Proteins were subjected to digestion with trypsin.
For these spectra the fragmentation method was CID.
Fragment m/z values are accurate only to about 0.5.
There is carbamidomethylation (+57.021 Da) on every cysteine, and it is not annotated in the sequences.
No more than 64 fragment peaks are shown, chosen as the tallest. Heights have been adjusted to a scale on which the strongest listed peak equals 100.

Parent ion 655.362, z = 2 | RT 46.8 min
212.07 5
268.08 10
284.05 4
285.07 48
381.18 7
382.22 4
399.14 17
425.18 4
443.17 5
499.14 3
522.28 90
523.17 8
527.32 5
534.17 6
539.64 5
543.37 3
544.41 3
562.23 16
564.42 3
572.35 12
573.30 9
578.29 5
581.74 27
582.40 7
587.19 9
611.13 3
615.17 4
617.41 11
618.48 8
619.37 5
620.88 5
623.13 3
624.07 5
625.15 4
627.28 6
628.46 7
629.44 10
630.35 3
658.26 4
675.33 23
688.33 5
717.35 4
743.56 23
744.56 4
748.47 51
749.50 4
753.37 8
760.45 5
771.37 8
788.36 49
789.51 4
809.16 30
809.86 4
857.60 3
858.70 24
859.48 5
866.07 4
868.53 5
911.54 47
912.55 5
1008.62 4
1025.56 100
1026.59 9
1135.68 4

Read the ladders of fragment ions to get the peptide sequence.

The uncharged mass of the precursor at m/z 655.362 (2+) is 1308.709 Da.

y ions in order from the C-terminus, measured from water plus a proton (19.018):
y ion 425.18: +406.16 = a stretch that the mass alone does not identify
y ion 522.28: +97.10 = P
y ion 748.47: +226.19 = a gap that fits E + P, or L/I + L/I (order open)
y ion 911.54: +163.07 = Y
y ion 1025.56: +114.02 = N
MH+ exceeds the last y ion by 284.16, corresponding to a gap that fits F + H, or H + M(+15.99), or K/Q + R (order open)

The b series goes from the N-terminus, and its starting value is a proton (1.007):
b2 285.07: +284.06 = a gap that fits F + H, or H + M(+15.99), or K/Q + R (order open)
b3 399.14: +114.07 = N
b4 562.23: +163.09 = Y
b5 675.33: +113.10 = L/I
b6 788.36: +113.03 = L/I
b ion 1135.68: +347.32 = a stretch that the mass alone does not identify
Interval from the last b ion to the full peptide (MH+ less H2O): 156.03 = R

Given the precursor mass, the b ion at 1135.68 and the y ion at 425.18 break bonds that are 250.14 apart: a gap that fits H + L/I, or S + Y (order open)

Sequence with mass gaps: {284.06}NYLLP{250.14}R. Leu and Ile weigh the same, so both are written L.

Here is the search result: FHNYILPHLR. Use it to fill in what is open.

The gap of 284.06 is FH, calculated 284.127.
The gap of 250.14 is HL, calculated 250.143.
Peptide mass: 1308.709 Da (calculated).

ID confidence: 99%
Assigned peaks:
y3	425.18
y4	522.28
y6	748.47
y7	911.54
y8	1025.56
y9++	581.74
b2	285.07
b3	399.14
b4	562.23
b5	675.33
b6	788.36
b9	1135.68
y5-H2O	617.41
y8-NH3	1008.62
b2-NH3	268.08
b3-H2O	381.18
b5-NH3	658.26
b6-NH3	771.37
a4	534.17
y4 iso1	523.17
y6 iso1	749.50
b6 iso1	789.51
y7 iso1	912.55
y8 iso1	1026.59